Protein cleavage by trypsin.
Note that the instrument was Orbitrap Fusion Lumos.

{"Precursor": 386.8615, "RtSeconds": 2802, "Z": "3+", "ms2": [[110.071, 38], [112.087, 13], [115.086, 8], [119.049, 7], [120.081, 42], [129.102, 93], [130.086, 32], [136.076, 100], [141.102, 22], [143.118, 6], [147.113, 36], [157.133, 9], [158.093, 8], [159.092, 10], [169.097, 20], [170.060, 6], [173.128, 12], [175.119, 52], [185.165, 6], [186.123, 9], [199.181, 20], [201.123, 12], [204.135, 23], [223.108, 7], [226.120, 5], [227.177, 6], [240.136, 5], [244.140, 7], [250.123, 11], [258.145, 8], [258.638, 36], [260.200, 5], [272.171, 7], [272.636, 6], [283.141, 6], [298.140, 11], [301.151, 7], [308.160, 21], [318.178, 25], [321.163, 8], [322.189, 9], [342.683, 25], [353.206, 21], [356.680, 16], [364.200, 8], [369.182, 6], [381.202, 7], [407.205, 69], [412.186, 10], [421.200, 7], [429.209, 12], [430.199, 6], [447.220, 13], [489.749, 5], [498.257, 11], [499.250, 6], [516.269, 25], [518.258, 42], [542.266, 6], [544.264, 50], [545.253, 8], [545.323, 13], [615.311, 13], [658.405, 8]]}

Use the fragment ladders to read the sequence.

Converting the precursor at m/z 386.8615 (3+) to neutral mass gives 1157.563 Da.

Start at 19.018 (water plus a proton) and follow the y series from the C-terminus:
y1 147.113: +128.095 = K
y2 204.135: +57.022 = G
y3 318.178: +114.043 = N
y4 447.220: +129.042 = E
y5 518.258: +71.038 = A
y6 615.311: +97.053 = P
The gap from the last y ion to the whole peptide (MH+) is 543.26, which corresponds to an unresolved gap

b series read N-terminus first; origin at a proton (1.007):
b ion 407.205: +406.198 = an unresolved gap
b ion 544.264: +137.059 = H

Partial sequence: <gap 406.198>HPAENGK.

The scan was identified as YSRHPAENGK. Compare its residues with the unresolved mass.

406.198 = YSR (calculated 406.196)
Its calculated mass is 1157.558 Da, and the precursor gives 1157.563.

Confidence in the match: very strong, 99%
Peak annotations: 136.076 [immonium Y], 129.102 [y(1)-H2O], 407.205 [b(3)], 544.264 [b(4)], 518.258 [y(5)], 110.071 [immonium H], 147.113 [y(1)], 130.086 [y(1)-NH3], 318.178 [y(3)], 516.269 [a(4)], 204.135 [y(2)], 141.102 [int PA-CO], 308.160 [y(6)++], 169.097 [int PA], 356.680 [b(6)++], 615.311 [y(6)], 112.087 [immonium R-NH3], 447.220 [y(4)], 429.209 [y(4)-H2O], 498.257 [y(9)++], 298.140 [int PAE], 412.186 [int PAEN], 186.123 [y(2)-H2O], 321.163 [b(5)++], 381.202 [int SRH], 421.200 [b(7)++], 223.108 [a(2)], 301.151 [y(3)-NH3], 244.140 [int SR], 430.199 [y(4)-NH3], 272.636 [b(4)++]